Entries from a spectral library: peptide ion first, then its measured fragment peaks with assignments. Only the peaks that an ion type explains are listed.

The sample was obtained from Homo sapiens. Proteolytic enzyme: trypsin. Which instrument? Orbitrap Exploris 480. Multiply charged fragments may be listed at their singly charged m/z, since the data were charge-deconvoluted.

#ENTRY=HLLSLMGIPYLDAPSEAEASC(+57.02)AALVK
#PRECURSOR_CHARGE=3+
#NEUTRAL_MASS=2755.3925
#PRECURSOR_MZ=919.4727
# M/Z, INTENSITY %, Annotation
233.1292, 8, int PY-CO
246.1819, 4, y2
261.1235, 11, int PY
296.1250, 4, int PSE-H2O
314.1360, 4, int PSE
359.2667, 5, y3
374.2081, 5, int IPY
385.1714, 5, int APSE
489.2360, 32, int PYLD
560.2734, 10, int PYLDA
661.3757, 4, y6
695.3956, 6, b6
748.4059, 11, y7
752.4148, 22, b7
819.4411, 14, y8
837.5081, 11, a8
847.4904, 8, b8-H2O
865.4998, 85, b8
948.4861, 15, y9
962.5517, 6, b9
1019.5237, 16, y10
1125.6100, 12, b10
1148.5684, 7, y11
1235.6003, 11, y12
1238.6931, 5, b11
1314.6400, 9, y13-H2O
1332.6508, 100, y13
1353.7317, 8, b12
1403.6934, 13, y14
1424.7637, 32, b13
1518.7144, 14, y15
1891.9196, 16, y18
//
ID confidence: almost certain

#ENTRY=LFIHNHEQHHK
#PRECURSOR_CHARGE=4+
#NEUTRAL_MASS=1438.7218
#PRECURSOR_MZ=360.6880
# M/Z, INTENSITY %, Annotation
233.1658, 44, a2
284.1734, 10, y2
815.3983, 9, y6
929.4368, 20, y7
1048.4794, 17, y8-H2O
1049.4779, 39, y8-NH3
1066.4965, 100, y8
1161.5742, 10, y9-H2O
1162.5754, 11, y9-H2O isotope
1179.5844, 34, y9
1309.6310, 15, y10-NH3
1326.6486, 28, y10
//
ID confidence: almost certain

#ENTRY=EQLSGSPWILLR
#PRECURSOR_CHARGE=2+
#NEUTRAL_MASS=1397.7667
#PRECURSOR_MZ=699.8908
# M/Z, INTENSITY %, Annotation
159.0916, 15, imm. W
173.1296, 12, int LS-CO
175.1205, 14, y1
201.1248, 20, int LS
230.1154, 11, a2
240.0995, 35, b2-H2O
258.1097, 38, b2
353.1832, 15, b3-H2O
401.2892, 11, y3
440.2137, 9, b4-H2O
797.5109, 59, y6
884.5411, 13, y7
941.5646, 54, y8
1028.5953, 100, y9
1141.6808, 75, y10
//
ID confidence: almost certain

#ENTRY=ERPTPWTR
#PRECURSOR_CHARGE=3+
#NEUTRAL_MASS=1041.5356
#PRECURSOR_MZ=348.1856
# M/Z, INTENSITY %, Annotation
159.0931, 8, imm. W
175.1199, 26, y1
268.1407, 15, b2-H2O
269.1225, 12, b2-NH3
276.1678, 61, y2
286.1523, 17, b2
456.2595, 9, a4
462.2476, 100, y3
466.2433, 35, b4-H2O
484.2535, 48, b4
559.3015, 98, y4
581.3078, 8, b5
//
ID confidence: almost certain